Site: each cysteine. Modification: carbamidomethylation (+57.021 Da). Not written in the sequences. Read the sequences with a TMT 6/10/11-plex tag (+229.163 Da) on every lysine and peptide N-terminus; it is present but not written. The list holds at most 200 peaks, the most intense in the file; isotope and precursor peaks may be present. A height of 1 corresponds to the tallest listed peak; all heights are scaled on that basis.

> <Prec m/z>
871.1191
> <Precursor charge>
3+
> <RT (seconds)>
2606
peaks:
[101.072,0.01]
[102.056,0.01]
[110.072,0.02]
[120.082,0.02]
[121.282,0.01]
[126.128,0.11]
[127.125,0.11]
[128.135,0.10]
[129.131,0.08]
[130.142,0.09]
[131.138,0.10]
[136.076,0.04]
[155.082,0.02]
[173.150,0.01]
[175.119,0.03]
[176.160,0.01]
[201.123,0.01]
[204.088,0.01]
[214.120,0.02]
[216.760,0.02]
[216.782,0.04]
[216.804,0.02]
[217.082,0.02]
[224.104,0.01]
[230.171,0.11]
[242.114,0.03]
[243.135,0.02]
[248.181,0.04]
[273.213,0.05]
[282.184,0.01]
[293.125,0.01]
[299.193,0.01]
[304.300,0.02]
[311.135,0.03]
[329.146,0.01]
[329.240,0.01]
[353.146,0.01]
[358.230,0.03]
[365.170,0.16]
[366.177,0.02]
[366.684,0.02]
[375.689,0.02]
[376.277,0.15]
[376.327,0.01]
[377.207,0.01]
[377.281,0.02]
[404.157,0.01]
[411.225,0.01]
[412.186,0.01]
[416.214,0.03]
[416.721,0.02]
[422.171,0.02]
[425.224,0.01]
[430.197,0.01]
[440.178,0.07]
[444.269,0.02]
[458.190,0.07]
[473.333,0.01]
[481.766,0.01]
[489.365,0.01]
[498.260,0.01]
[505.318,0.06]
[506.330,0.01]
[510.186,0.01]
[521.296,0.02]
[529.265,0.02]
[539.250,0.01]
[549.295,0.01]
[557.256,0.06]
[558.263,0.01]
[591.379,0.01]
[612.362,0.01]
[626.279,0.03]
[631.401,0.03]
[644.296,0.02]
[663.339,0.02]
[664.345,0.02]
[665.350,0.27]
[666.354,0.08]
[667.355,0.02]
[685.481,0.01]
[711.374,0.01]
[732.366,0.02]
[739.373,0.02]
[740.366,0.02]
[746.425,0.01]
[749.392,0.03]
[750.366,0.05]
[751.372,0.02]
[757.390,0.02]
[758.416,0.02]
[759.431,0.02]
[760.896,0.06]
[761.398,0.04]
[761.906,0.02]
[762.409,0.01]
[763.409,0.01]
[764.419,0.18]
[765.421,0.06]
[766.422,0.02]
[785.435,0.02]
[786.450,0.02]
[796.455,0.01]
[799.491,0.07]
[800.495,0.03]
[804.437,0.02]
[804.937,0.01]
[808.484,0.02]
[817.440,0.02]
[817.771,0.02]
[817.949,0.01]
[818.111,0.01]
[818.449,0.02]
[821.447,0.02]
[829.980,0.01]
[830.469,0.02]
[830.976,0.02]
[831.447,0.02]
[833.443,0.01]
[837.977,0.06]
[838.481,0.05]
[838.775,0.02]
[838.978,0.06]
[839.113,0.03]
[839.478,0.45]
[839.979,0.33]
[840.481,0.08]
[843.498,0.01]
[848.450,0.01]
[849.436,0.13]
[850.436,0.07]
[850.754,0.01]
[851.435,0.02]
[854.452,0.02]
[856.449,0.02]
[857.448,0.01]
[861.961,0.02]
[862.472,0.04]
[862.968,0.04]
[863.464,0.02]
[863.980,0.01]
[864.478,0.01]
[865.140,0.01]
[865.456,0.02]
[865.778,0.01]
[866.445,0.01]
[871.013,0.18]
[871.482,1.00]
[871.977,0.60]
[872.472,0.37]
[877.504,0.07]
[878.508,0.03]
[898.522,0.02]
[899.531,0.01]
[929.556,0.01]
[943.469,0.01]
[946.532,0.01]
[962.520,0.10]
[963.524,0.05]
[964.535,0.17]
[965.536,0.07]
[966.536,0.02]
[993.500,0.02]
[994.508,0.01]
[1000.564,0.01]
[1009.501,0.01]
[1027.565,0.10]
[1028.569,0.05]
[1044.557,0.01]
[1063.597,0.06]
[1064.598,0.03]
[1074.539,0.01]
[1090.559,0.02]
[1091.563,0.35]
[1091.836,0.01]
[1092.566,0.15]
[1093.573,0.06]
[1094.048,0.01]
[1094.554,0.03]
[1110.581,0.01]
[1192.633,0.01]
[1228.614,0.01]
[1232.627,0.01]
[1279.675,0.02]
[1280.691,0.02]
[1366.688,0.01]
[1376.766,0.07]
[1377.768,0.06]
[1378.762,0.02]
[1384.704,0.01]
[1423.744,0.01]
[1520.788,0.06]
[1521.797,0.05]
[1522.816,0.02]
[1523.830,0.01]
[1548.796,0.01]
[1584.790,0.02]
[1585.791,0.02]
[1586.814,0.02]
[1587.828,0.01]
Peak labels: 102.056 [Imm-E], 126.128 [reporter], 127.125 [reporter], 128.135 [reporter], 129.131 [reporter], 130.142 [reporter], 131.138 [reporter], 155.082 [PG internal], 201.123 [SL internal], 217.082 [SE internal], 224.104 [PGS-18 internal], 230.171 [cleaved tag], 242.114 [PGS internal], 243.135 [LE internal], 329.146 [PGSS internal], 376.277 [y1], 377.207 [b1], 377.281 [y1 iso1], 458.190 [PGSSE internal], 505.318 [y2], 521.296 [a3], 549.295 [b3], 557.256 [PGSSEV internal], 558.263 [PGSSEV internal iso1], 663.339 [b4], 664.345 [b4 iso1], 665.350 [y3], 666.354 [y3 iso1], 667.355 [y3 iso2], 750.366 [b5], 751.372 [b5 iso1], 760.896 [y12(2+)], 761.398 [y12(2+) iso1], 761.906 [y12(2+) iso2], 762.409 [y12(2+) iso3], 764.419 [y4], 765.421 [y4 iso1], 766.422 [y4 iso2], 785.435 [b6-64], 849.436 [b6], 850.436 [b6 iso1], 851.435 [b6 iso2], 877.504 [y5], 878.508 [y5 iso1], 898.522 [b7-64], 899.531 [b7-64 iso1], 946.532 [y6-18], 962.520 [b7], 963.524 [b7 iso1], 964.535 [y6], 965.536 [y6 iso1], 966.536 [y6 iso2], 1027.565 [b8-64], 1028.569 [b8-64 iso1], 1063.597 [y7], 1064.598 [y7 iso1], 1074.539 [b8-17], 1091.563 [b8], 1092.566 [b8 iso1], 1093.573 [b8 iso2], 1228.614 [b10-17], 1279.675 [y9], 1423.744 [y11], 1520.788 [y12], 1521.797 [y12 iso1]
Likeliest peptide: M(ox)TANSVLEPGSSEVSLVCEK
Certainty: 0.99
Close rivals: none
Theoretical neutral mass: 2610.3287 Da
Mass error: +2.6 ppm
Matched intensity: 41%
Bond coverage: 16 of 19
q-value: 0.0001
Protein: Ro60, Y RNA binding protein (Ro60, A0ABK0LK12)
Organism: Rattus norvegicus
Neutral mass: 2610.335 Da

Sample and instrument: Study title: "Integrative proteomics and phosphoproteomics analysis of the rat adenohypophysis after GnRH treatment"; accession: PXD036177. Taxon: Rattus norvegicus. Recorded for this sample: material: adenohypophysis; multiplexed conditions: negative control and GnRH (gonadorelin) treated. The protease used was trypsin. How were the spectra acquired? On Q Exactive HF, using HCD.